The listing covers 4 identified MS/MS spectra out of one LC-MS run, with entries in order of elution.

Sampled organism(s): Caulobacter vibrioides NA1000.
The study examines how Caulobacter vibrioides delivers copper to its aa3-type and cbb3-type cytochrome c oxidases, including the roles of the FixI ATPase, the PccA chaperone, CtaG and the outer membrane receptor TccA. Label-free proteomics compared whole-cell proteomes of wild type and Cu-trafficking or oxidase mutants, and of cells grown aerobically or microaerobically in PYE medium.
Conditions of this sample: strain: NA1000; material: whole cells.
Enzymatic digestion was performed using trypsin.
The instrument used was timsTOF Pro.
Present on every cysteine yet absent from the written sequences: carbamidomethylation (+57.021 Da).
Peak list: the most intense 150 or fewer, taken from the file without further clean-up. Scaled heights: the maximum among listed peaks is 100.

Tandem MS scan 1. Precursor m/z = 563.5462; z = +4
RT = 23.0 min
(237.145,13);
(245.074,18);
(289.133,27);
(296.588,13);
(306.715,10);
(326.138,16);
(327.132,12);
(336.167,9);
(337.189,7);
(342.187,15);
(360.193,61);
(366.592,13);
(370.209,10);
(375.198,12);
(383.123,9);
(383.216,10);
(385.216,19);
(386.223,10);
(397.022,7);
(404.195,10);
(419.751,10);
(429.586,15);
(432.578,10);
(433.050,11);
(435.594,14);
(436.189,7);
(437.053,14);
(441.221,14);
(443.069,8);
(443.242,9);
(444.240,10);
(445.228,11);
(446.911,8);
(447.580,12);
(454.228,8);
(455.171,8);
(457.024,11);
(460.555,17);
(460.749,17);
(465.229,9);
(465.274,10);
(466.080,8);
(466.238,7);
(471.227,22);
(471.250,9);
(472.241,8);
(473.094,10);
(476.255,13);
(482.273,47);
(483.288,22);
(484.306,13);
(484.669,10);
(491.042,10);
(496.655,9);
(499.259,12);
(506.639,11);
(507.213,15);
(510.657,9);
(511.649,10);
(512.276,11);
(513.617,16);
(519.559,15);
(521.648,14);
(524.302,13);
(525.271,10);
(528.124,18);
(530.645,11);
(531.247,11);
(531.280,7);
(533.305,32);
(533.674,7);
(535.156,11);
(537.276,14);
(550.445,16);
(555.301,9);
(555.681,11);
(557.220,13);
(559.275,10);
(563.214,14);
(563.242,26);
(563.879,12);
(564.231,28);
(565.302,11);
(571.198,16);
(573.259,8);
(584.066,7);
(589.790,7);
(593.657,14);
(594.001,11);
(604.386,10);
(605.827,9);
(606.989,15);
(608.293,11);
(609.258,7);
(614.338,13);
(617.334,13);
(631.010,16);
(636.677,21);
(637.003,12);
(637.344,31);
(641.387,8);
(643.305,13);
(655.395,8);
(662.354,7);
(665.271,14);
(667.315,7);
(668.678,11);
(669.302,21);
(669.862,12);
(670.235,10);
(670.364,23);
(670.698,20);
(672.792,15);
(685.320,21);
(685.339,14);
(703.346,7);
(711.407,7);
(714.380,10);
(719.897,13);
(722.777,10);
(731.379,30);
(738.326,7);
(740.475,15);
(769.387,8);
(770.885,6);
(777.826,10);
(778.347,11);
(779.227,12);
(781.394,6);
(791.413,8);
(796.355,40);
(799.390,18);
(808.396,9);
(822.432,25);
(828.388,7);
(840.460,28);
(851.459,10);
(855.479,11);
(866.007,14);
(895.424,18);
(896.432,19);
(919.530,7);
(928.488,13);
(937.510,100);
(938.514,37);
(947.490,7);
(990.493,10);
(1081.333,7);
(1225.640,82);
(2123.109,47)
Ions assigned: {"245.074": "b2", "326.138": "b3-H2O", "336.167": "int TPH", "342.187": "int RGQ", "370.209": "int KPGS", "383.216": "y7-H2O^2", "385.216": "y3", "386.223": "y3 13C", "446.911": "y12^3", "455.171": "b4-H2O", "460.749": "y9-NH3^2", "471.227": "int ERGQ", "482.273": "y4", "524.302": "y10-H2O^2", "531.280": "y19^4", "533.305": "y10^2", "565.302": "y5-H2O", "593.657": "y16^3", "636.677": "y17^3", "668.678": "b18^3", "669.862": "y12^2", "769.387": "b14-H2O^2", "796.355": "b7-H2O", "822.432": "y8-H2O", "840.460": "y8", "895.424": "b8-H2O", "896.432": "b8-H2O 13C", "937.510": "y9", "938.514": "y9 13C", "1225.640": "y11"}
Best candidate: EDVERGQVLCKPGSITPHTK (confident)
Modifications: only the fixed ones
Theoretical neutral mass: 2250.1427 Da
Cleavages seen: 12 of 19
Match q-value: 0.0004
From protein: Elongation factor Tu (tufA, Q99QM0)
Residues: 287-306

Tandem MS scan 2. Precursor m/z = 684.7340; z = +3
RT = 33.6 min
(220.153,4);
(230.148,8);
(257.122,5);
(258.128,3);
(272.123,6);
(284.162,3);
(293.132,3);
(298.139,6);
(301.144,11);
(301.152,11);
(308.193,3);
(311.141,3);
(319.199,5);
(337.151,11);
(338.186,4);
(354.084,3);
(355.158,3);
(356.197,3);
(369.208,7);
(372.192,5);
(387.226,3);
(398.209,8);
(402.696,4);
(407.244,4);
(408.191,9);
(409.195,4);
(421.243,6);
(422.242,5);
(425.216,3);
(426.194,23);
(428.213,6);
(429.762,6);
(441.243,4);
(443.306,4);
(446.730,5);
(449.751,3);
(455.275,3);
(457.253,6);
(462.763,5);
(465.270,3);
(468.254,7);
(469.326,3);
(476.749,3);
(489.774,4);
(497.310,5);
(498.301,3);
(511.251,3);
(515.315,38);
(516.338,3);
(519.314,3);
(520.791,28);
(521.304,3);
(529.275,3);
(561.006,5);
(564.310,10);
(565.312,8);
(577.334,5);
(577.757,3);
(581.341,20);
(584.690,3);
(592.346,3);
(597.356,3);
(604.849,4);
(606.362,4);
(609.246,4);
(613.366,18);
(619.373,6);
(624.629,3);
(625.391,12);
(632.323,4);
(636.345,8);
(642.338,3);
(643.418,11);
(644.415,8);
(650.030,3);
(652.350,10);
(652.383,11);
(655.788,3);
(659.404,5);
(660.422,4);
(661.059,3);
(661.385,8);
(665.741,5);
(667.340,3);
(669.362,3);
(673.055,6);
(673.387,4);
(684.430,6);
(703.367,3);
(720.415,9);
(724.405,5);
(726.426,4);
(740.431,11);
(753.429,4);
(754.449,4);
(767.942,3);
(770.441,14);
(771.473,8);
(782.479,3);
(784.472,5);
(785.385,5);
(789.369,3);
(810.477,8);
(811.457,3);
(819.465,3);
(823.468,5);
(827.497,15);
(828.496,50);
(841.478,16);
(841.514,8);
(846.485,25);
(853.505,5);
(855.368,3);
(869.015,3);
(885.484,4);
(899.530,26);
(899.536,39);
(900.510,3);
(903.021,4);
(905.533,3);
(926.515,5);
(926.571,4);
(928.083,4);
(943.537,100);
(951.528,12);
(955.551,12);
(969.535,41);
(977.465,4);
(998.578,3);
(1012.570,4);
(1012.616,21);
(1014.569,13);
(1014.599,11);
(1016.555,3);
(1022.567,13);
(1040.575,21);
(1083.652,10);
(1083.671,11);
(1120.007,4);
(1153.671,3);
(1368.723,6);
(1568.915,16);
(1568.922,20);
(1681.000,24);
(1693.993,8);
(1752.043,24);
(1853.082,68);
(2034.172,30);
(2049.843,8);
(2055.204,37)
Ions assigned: {"230.148": "y2-H2O", "257.122": "int AGQ", "301.152": "b3", "319.199": "y3", "355.158": "b4-NH3", "372.192": "b4", "421.243": "b8^2", "428.213": "int DLQA", "497.310": "y5-H2O", "515.315": "y5", "520.791": "b10^2", "577.334": "b11^2", "597.356": "y12-H2O^2", "606.362": "y12^2", "613.366": "b6", "643.418": "y6", "661.059": "y19^3", "720.415": "y14^2", "754.449": "y7-NH3", "771.473": "y7", "784.472": "y15^2", "810.477": "y8-H2O", "823.468": "b8-H2O", "828.496": "y8", "841.478": "b8", "899.530": "y9", "903.021": "b18^2", "951.528": "b9-H2O", "969.535": "b9", "1012.616": "y10", "1022.567": "b10-H2O", "1040.575": "b10", "1083.652": "y11", "1153.671": "b11", "1681.000": "y16", "1752.043": "y17", "1853.082": "y18"}
Best candidate: AQTALKDLQAIAGQKPVATK (confident)
Modifications: none
Theoretical neutral mass: 2051.1739 Da
Cleavages seen: 16 of 19
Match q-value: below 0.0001
From protein: Large ribosomal subunit protein uL5 (rplE, B8H4E6)
Residues: 56-75
Another precursor seems to contribute: GPAEAPPLAGVAYR/2 at m/z 684.87, with y5 565.312, y6 636.345, y8 846.485, y9 943.537, y10 1014.569

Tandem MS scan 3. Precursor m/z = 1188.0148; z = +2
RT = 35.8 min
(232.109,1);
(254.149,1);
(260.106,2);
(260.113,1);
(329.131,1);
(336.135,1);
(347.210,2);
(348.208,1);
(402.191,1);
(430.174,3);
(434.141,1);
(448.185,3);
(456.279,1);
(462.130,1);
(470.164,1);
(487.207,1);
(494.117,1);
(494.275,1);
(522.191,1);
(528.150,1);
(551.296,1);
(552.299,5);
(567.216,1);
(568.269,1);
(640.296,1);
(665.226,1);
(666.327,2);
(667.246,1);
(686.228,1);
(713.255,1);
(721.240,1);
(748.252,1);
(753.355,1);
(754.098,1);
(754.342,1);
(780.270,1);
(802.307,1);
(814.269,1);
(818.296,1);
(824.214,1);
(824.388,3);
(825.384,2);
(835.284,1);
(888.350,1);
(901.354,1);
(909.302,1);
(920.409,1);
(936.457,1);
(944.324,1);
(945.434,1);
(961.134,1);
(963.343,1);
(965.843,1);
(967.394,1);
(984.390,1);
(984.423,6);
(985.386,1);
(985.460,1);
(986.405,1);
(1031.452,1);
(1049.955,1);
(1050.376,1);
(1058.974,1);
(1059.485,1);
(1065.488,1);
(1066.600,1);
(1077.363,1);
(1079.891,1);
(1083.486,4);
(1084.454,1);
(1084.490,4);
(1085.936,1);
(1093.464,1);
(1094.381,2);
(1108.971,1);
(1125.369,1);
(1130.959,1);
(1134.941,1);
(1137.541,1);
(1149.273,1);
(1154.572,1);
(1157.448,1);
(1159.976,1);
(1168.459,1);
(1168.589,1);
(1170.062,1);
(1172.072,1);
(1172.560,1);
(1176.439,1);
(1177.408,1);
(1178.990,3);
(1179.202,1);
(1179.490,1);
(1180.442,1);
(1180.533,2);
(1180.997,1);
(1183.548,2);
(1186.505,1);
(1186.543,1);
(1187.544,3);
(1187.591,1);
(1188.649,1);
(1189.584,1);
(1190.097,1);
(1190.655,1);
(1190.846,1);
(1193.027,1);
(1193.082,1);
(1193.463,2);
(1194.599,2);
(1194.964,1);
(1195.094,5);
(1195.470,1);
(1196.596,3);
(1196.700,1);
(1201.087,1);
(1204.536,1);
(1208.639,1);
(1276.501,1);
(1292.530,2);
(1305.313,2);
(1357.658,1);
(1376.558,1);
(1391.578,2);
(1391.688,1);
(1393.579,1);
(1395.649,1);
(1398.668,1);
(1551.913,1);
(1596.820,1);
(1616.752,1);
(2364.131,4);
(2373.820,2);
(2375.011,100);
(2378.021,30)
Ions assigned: {"232.109": "a2", "260.106": "b2", "329.131": "b3-H2O", "347.210": "y3", "430.174": "b4-H2O", "448.185": "b4", "494.275": "y4", "551.296": "y5", "665.226": "b6", "666.327": "y6", "753.355": "y7", "780.270": "b7", "824.388": "y8", "825.384": "y8 13C", "909.302": "b8", "967.394": "y9-NH3", "984.423": "y9", "1049.955": "y20-NH3^2", "1065.488": "y10-H2O", "1077.363": "b10-NH3", "1083.486": "y10", "1084.490": "y10 13C", "1094.381": "b10", "1176.439": "b11-NH3", "1178.990": "parent-H2O^2", "1179.490": "parent-H2O^2 13C", "1193.463": "b11", "1292.530": "b12", "1391.578": "b13", "1395.649": "y13", "2375.011": "parent"}
Best candidate: CVSTGCDEANVVVCASDGFATR (fairly confident)
Modifications: only the fixed ones
Theoretical neutral mass: 2373.9988 Da
Cleavages seen: 16 of 21
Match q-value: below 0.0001
From protein: Hydroxymethylglutaryl-CoA lyase (CCNA_00500, A0A0H3C5J6)
Residues: 88-109

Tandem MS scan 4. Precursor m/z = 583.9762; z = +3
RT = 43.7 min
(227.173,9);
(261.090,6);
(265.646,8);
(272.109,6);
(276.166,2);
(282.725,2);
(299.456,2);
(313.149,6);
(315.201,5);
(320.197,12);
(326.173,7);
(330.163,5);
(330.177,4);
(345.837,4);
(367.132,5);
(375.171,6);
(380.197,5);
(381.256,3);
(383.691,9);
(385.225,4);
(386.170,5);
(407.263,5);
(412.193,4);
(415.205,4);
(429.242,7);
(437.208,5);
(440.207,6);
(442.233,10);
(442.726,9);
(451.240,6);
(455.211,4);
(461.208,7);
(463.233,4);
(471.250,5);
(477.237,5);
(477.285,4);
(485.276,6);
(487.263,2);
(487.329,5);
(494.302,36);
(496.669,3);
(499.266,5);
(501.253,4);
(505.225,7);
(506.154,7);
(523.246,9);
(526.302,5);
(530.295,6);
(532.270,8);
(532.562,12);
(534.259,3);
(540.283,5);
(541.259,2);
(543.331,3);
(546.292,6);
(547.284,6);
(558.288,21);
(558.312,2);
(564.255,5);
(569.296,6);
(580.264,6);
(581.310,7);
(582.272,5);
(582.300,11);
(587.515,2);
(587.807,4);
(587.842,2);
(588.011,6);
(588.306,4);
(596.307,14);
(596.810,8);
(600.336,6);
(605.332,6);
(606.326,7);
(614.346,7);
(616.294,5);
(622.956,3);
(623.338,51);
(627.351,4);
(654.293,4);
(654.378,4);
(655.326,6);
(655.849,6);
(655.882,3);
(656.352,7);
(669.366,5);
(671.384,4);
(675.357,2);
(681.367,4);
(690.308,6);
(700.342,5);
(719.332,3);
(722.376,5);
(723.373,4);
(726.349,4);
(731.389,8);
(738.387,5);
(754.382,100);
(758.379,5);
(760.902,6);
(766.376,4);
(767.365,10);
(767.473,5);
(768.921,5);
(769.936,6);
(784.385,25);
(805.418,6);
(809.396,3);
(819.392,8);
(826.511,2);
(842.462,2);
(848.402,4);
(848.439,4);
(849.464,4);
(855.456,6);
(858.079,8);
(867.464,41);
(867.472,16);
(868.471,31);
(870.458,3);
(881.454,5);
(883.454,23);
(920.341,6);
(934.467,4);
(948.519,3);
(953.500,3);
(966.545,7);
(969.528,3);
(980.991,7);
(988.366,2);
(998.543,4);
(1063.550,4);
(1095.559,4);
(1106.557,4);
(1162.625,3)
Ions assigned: {"261.090": "int ME", "313.149": "b3-NH3", "326.173": "int VEP", "330.177": "b3", "383.691": "b7-H2O^2", "407.263": "y3", "429.242": "b4", "442.233": "b8^2", "455.211": "int VEPE", "461.208": "int LMES", "477.237": "int ESLF", "494.302": "y4", "530.295": "a5", "540.283": "b5-H2O", "541.259": "b5-NH3", "558.288": "b5", "587.807": "y10-H2O^2", "588.306": "y10-NH3^2", "605.332": "y5-H2O", "606.326": "y5-NH3", "623.338": "y5", "754.382": "y6", "766.376": "b7-H2O", "767.365": "b7-NH3", "784.385": "b7", "849.464": "y7-H2O", "855.456": "a8", "867.464": "y7", "868.471": "y7 13C", "883.454": "b8", "948.519": "y8-H2O", "966.545": "y8", "1095.559": "y9"}
Best candidate: SKNVEPEVLMESLFK (confident)
Modifications: none
Theoretical neutral mass: 1748.9019 Da
Cleavages seen: 10 of 14
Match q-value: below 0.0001
From protein: DNA topoisomerase 4 subunit A (parC, O54478)
Residues: 318-332